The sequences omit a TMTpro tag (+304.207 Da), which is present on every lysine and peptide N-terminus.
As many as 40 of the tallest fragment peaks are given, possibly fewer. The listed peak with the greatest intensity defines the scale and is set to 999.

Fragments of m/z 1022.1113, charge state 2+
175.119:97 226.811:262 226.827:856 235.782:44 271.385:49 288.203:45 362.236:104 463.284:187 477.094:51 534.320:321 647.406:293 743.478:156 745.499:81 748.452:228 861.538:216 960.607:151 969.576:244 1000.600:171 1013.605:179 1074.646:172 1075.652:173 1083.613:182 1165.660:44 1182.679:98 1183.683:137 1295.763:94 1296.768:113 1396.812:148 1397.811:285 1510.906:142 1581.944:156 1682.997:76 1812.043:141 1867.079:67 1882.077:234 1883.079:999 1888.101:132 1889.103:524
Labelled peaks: 175.119 = y1 +R; 288.203 = y2 +L; 743.478 = y6; 969.576 = y8 +PE; 1083.613 = y9 +N; 1182.679 = y10 +V; 1295.763 = y11 +L; 1396.812 = y12 +T; 362.236 = b1 +G; 463.284 = b2 +T; 534.320 = b3 +A; 647.406 = b4 +I; 748.452 = b5 +T; 861.538 = b6 +L; 960.607 = b7 +V; 1074.646 = b8 +N; 1165.660 = y10-NH3; 1013.605 = precursor-NH3++; 1075.652 = b8 iso1; 1183.683 = y10 iso1; 1296.768 = y11 iso1
Top candidate: GTAITLVNPEQLTLLR [0.99]
Modified residues: only the fixed ones
Elemental formula: C85[13C]7H160N22[15N]2O27
Calculated mass: 2042.2060 Da
Backbone bonds with an ion: 11 of 15
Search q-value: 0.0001
Organism: Bdellovibrio bacteriovorus
Residues whose order the peaks leave open: P9-E10, Q11-L14

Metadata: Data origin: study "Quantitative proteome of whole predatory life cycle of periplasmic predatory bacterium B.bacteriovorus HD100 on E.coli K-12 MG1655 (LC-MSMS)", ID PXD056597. The sample derives from Bdellovibrio bacteriovorus HD100. The sample: strain: HD100 and K-12 MG1655; material: cell pellet; genotype: wild type; medium: Ca/HEPES buffer. The protease here was trypsin. Instrument: Orbitrap Fusion Lumos.